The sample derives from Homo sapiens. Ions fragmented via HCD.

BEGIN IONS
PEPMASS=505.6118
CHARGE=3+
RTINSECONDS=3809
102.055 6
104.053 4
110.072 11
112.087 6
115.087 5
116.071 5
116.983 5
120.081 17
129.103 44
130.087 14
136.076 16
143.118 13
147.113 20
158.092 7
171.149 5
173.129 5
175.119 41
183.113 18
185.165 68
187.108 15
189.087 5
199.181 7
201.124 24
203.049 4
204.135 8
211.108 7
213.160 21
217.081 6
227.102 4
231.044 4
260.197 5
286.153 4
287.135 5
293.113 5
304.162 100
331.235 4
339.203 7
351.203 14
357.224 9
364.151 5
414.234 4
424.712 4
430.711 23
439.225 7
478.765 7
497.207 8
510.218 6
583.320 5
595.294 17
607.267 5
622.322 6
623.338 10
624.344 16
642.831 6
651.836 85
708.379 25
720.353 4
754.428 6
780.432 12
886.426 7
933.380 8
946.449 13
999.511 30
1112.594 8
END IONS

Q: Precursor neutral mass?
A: (m/z − 1.00728) × 3 = 1513.814 Da.

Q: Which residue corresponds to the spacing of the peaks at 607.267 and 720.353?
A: It works out to 113.086, which fits leucine or isoleucine (L/I) (residue mass 113.084).

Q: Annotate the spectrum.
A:
y1 +R: 175.12
y2 +E: 304.16
y5 +STD: 607.27
y6 +I: 720.35
y8 +PE: 946.45
y10++ +SR: 595.29
y11++ +L: 651.84
y12++ +L: 708.38
b2 +VL: 213.16
y1-NH3: 158.09
y2-H2O: 286.15
y2-NH3: 287.14
y11-H2O++: 642.83
a2: 185.17
internal-LS-CO: 173.13
internal-LS-H2O: 183.11
internal-ST: 189.09
internal-LS: 201.12
internal-TD: 217.08
internal-PE: 227.10
internal-LSR: 357.22
imm. E: 102.06
imm. R-NH3: 112.09

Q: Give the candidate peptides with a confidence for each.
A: VLLSRPEISTDER
Assignment confidence: 99%

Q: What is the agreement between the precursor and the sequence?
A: The error is +2.3 ppm, given a calculated m/z of 505.6106.

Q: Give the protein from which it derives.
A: Protein transport protein Sec24D (SEC24D, O94855), residues 854 to 866.

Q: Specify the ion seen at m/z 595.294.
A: Identity of m/z 595.294: y10++ - the last 10 residues (SRPEISTDER), charge 2+.